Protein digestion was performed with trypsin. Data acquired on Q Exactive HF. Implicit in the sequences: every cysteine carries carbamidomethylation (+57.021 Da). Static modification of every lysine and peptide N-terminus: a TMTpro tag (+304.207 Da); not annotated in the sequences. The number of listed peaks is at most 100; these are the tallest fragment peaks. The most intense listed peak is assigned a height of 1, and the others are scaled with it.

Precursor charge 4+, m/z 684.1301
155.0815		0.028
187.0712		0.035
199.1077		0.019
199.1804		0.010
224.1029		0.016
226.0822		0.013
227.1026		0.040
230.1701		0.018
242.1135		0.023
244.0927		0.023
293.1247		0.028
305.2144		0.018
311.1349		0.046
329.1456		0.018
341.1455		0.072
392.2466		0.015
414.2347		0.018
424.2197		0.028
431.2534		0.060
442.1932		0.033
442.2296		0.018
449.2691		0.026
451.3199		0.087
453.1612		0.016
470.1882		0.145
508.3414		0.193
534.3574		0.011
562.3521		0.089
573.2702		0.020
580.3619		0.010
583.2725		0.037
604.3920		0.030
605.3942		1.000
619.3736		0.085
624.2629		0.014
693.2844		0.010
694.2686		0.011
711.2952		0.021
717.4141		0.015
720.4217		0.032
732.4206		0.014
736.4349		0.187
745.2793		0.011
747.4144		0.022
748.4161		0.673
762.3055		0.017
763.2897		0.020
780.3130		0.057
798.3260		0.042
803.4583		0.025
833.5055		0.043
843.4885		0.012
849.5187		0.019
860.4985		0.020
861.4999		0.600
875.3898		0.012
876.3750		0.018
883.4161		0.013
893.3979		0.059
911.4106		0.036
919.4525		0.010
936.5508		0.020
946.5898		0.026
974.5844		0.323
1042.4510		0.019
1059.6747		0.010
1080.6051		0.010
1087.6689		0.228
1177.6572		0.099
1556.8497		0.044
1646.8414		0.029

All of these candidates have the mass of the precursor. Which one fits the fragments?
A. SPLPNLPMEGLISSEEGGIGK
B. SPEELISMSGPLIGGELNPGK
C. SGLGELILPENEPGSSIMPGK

The answer is C.

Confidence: 0.99
Peak identities: 451.3199 (y1), 508.3414 (y2), 605.3942 (y3), 736.4349 (y4), 849.5187 (y5), 936.5508 (y6), 1080.6051 (y8), 1177.6572 (y9), 1646.8414 (y13), 392.2466 (b1), 449.2691 (b2), 562.3521 (b3), 619.3736 (b4), 748.4161 (b5), 861.4999 (b6), 974.5844 (b7), 1087.6689 (b8), 1556.8497 (b12), 431.2534 (b2-H2O), 843.4885 (b6-H2O), 534.3574 (a3), 720.4217 (a5), 833.5055 (a6), 946.5898 (a7), 1059.6747 (a8), 155.0815 (PG internal), 187.0712 (GE internal), 199.1077 (PE-CO internal), 224.1029 (PGS-H2O internal), 226.0822 (EN-H2O internal), 227.1026 (PE internal), 242.1135 (PGS internal), 244.0927 (EN internal), 329.1456 (PGSS internal), 341.1455 (PEN internal), 442.2296 (PGSSI internal), 470.1882 (PENE internal), 573.2702 (PGSSIM internal), 624.2629 (PENEPG internal), 305.2144 (whole tag)